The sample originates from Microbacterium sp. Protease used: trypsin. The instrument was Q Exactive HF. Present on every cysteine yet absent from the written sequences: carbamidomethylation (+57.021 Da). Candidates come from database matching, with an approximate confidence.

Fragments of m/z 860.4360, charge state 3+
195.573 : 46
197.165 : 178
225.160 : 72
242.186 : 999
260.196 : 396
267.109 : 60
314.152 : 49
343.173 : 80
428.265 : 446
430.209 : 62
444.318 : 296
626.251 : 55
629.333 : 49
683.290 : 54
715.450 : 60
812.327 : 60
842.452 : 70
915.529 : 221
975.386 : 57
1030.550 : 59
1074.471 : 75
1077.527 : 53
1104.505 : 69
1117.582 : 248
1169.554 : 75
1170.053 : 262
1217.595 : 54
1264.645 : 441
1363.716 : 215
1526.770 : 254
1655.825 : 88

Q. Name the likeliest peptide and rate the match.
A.
1. LKWSNSAHEYVFSDAERDALLK (firm, 99%)

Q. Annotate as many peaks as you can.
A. 260.196 y2 | 444.318 y4 | 715.450 y6 | 915.529 y8 | 1030.550 y9 | 1117.582 y10 | 1264.645 y11 | 1363.716 y12 | 1526.770 y13 | 1655.825 y14 | 1169.554 y20++ | 242.186 b2 | 428.265 b3 | 629.333 b5 | 225.160 b2-NH3 | 267.109 int(HE) | 343.173 int(RDA)

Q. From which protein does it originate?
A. DNA gyrase subunit B (gyrB, A0AAJ5VBE1, Microbacterium maritypicum), residues 585 to 606.